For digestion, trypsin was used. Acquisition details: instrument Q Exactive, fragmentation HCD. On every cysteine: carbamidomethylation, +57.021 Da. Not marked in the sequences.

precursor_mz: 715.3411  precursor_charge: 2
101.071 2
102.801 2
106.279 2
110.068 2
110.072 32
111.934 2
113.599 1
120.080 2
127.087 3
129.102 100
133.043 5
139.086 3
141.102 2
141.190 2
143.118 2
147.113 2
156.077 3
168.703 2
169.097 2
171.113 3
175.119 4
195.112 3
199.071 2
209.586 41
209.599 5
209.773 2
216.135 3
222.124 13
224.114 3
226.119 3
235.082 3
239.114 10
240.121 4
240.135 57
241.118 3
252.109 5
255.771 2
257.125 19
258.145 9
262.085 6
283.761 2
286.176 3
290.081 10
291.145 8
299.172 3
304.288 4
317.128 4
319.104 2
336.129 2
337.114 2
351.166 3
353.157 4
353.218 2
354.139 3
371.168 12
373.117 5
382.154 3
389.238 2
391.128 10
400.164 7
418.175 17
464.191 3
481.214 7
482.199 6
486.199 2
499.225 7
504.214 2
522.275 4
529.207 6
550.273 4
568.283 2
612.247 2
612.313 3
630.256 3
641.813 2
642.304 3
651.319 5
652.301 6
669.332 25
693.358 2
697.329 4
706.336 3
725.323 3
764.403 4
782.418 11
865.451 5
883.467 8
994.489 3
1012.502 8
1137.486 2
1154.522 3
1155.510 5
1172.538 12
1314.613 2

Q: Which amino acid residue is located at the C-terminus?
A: Threonine, T.

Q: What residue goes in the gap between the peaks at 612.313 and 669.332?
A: The gap comes to 57.019. The residue that fits is glycine (G), residue mass 57.021.

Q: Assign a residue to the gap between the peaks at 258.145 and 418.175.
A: The gap equals 160.030 and corresponds to cysteine (C) with carbamidomethylation, which has a residue mass of 160.031.

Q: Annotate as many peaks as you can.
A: 257.125: y2 +HT | 371.168: y3 +N | 499.225: y4 +Q | 612.313: y5 +L | 669.332: y6 +G | 782.418: y7 +L | 883.467: y8 +T | 1012.502: y9 +E | 1172.538: y10 +C | 258.145: b2 +EK | 418.175: b3 +C | 239.114: y2-H2O | 353.157: y3-H2O | 354.139: y3-NH3 | 481.214: y4-H2O | 482.199: y4-NH3 | 651.319: y6-H2O | 652.301: y6-NH3 | 764.403: y7-H2O | 865.451: y8-H2O | 994.489: y9-H2O | 1154.522: y10-H2O | 1155.510: y10-NH3 | 641.813: y11-H2O²⁺ | 642.304: y11-NH3²⁺ | 240.135: b2-H2O | 241.118: b2-NH3 | 400.164: b3-H2O | 529.207: b4-H2O | 630.256: b5-H2O | 706.336: precursor-H2O²⁺ | 143.118: int LG-CO | 171.113: int LG | 224.114: int NH-CO | 252.109: int NH | 262.085: int CE-CO | 290.081: int CE | 299.172: int GLQ | 373.117: int CET-H2O | 391.128: int CET | 504.214: int CETL | 101.071: immonium Q | 110.072: immonium H | 133.043: immonium C(cam)

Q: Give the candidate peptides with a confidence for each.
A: EKCETLGLQNHT
Match confidence: high
Competing matches: none

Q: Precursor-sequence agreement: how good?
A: The theoretical m/z is 715.3406, which gives an error of +0.6 ppm.